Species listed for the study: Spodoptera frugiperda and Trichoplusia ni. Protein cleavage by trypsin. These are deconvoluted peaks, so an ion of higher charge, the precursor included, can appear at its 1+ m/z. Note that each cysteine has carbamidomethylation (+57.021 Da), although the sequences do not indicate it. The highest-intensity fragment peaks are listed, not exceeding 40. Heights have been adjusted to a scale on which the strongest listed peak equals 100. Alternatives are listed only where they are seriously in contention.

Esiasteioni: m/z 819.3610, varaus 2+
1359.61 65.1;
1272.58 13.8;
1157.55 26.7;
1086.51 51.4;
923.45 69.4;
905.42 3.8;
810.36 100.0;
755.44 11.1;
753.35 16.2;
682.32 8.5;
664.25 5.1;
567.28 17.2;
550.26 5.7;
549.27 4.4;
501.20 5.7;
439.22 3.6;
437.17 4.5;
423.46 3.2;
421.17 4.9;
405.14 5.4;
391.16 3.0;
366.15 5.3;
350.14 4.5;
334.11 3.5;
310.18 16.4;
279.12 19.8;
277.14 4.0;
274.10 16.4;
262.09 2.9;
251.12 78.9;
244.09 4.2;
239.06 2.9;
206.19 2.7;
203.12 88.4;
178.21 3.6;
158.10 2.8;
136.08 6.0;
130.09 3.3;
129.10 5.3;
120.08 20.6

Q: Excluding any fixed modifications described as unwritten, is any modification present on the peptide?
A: No reportable modification.

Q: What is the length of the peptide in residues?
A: Residue count: 14.

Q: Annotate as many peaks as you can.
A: imm(F) = 120.08, y1-H2O = 129.10, y1-NH3 = 130.09, imm(Y) = 136.08, internal DQ = 244.09, a2 = 251.12, internal SDA = 274.10, b2 = 279.12, y2 = 310.18, internal MSD = 334.11, b3 = 366.15, internal MSDA = 405.14, y3 = 439.22, y4-H2O = 549.27, y4-NH3 = 550.26, y4 = 567.28, y6 = 753.35, y7 = 810.36, y8 = 923.45, y9 = 1086.51, y10 = 1157.55, y11 = 1272.58, y12 = 1359.61

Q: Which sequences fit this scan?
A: FMSDAYLGADQEYK (confidence 0.99)